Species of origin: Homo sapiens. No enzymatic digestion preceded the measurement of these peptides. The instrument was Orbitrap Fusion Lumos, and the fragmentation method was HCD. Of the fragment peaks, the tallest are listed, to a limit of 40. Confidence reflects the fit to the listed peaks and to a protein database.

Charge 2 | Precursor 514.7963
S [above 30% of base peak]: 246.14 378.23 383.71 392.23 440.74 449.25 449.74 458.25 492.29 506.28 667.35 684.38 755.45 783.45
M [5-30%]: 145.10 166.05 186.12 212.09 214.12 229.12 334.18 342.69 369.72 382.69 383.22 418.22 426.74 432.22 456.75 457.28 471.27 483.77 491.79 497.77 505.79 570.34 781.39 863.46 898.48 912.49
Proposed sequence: DRAKVNVNL (99%)
Modifications: none; Molecular formula: C43H77N15O14; Theoretical neutral mass: 1027.5774 Da; Precursor error: +0.6 ppm; Backbone bonds with an ion: 6 of 8; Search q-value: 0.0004; Source protein: Ras GTPase-activating-like protein IQGAP1 (IQGAP1, P46940); Location: 1637-1645; Protein's organism: Homo sapiens; Residues the ladder does not order: R2-K4
Identified fragments: 186.12 -> internal VN-CO, 214.12 -> internal VN, 229.12 -> y2-NH3, 246.14 -> y2, 334.18 -> b6-NH3^2, 342.69 -> b6^2, 383.22 -> b7-H2O^2, 383.71 -> b7-NH3^2, 392.23 -> b7^2, 440.74 -> b8-NH3^2, 449.25 -> b8^2, 457.28 -> y8^2, 471.27 -> b4, 505.79 -> prec-H2O^2, 506.28 -> prec-NH3^2, 570.34 -> b5, 667.35 -> b6-NH3, 684.38 -> b6, 755.45 -> a7, 783.45 -> b7